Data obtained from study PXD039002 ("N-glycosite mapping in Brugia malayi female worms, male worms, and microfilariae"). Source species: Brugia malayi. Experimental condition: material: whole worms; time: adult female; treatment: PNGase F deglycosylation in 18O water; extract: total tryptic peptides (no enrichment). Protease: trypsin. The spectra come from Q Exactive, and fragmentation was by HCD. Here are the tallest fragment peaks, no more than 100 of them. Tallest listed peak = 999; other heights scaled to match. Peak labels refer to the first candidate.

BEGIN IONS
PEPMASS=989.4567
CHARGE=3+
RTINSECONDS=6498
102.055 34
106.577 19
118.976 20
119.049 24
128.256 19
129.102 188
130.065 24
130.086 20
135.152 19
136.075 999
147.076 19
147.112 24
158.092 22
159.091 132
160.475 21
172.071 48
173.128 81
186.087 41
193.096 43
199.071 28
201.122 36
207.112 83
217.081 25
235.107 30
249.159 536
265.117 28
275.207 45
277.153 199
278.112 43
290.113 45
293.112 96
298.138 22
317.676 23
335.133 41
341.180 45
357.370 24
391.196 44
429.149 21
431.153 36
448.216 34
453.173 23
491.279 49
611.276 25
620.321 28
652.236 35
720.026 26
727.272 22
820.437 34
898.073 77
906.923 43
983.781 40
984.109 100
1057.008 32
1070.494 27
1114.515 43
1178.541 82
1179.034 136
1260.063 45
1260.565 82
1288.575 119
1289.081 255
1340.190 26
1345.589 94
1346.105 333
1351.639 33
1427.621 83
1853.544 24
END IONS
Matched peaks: 147.112 is y1 | 275.207 is y2 | 491.279 is y4 | 620.321 is y5 | 820.437 is y7 | 906.923 is y16 2+ | 1178.541 is y20 2+ | 1260.063 is y21 2+ | 1288.575 is y22 2+ | 1345.589 is y23 2+ | 277.153 is b2 | 391.196 is b3 | 448.216 is b4 | 611.276 is b5 | 129.102 is y1-H2O | 130.086 is y1-NH3 | 249.159 is a2 | 983.781 is prec-NH3 3+ | 158.092 is NA-CO internal | 172.071 is NG internal | 173.128 is SL-CO internal | 186.087 is NA internal | 199.071 is SE-H2O internal | 201.122 is SL internal | 207.112 is AY-CO internal | 217.081 is SE internal | 235.107 is AY internal | 265.117 is YE-CO internal | 278.112 is YN internal | 293.112 is YE internal | 335.133 is YNG internal | 431.153 is EDW internal | 102.055 is imm E | 136.075 is imm Y | 159.091 is imm W | 984.109 is prec-NH3 3+ M+1 | 1179.034 is y20 2+ M+1 | 1260.565 is y21 2+ M+1 | 1289.081 is y22 2+ M+1
Candidate sequences:
- IYNGYEDWIAYEVSENAESLESEKK - 0.90
Precursor error: -0.8 ppm | Intensity explained: 77% | Backbone bonds with an ion: 10 of 24 | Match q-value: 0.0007 | Measured neutral mass: 2965.348 Da